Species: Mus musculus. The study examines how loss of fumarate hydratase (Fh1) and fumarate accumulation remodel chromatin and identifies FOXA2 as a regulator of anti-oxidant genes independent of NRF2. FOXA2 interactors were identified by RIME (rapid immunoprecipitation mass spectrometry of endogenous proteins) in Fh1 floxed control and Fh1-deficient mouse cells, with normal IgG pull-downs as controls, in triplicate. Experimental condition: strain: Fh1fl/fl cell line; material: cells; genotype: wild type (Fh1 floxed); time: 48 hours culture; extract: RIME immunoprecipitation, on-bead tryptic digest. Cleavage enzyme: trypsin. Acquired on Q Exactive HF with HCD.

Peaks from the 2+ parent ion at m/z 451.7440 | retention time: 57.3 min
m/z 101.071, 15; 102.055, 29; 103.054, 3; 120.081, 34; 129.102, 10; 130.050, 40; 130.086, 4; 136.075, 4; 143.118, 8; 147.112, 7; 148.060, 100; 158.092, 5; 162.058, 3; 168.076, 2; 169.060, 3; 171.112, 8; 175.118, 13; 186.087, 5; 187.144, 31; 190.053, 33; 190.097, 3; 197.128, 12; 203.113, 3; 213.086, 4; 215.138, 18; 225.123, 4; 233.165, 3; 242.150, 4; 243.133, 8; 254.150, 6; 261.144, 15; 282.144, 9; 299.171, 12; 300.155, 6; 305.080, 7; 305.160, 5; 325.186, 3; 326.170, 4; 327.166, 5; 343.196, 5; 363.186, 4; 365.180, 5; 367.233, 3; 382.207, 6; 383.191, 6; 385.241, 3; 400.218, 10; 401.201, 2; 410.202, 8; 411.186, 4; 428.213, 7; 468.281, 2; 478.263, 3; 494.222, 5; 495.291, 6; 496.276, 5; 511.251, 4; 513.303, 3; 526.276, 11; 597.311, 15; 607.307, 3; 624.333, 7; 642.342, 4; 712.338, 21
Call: TLQGLEIE
How sure: 0.50
Not ruled out: TIQGLEIE 0.50
Measured neutral mass: 901.473 Da
Fragment assignments, taking the likeliest candidate:
| m/z | ion |
|---|---|
| 148.060 | y1 |
| 130.050 | y1-H2O |
| 187.144 | a2 |
| 102.055 | imm E |
| 215.138 | b2 |
| 261.144 | y2 |
| 101.071 | imm Q |
| 197.128 | b2-H2O |
| 299.171 | LQG internal |
| 400.218 | b4 |
| 282.144 | GLE-H2O internal |
| 143.118 | GL-CO internal |
| 171.112 | GL internal |
| 243.133 | y2-H2O |
| 428.213 | QGLE internal |
| 624.333 | b6-H2O |
| 383.191 | b4-NH3 |
| 300.155 | GLE internal |
| 382.207 | b4-H2O |
| 495.291 | b5-H2O |
| 496.276 | b5-NH3 |
| 186.087 | QG internal |
| 158.092 | QG-CO internal |
| 343.196 | b3 |
| 326.170 | b3-NH3 |
| 242.150 | LQ internal |
| 642.342 | b6 |
| 513.303 | b5 |
| 325.186 | b3-H2O |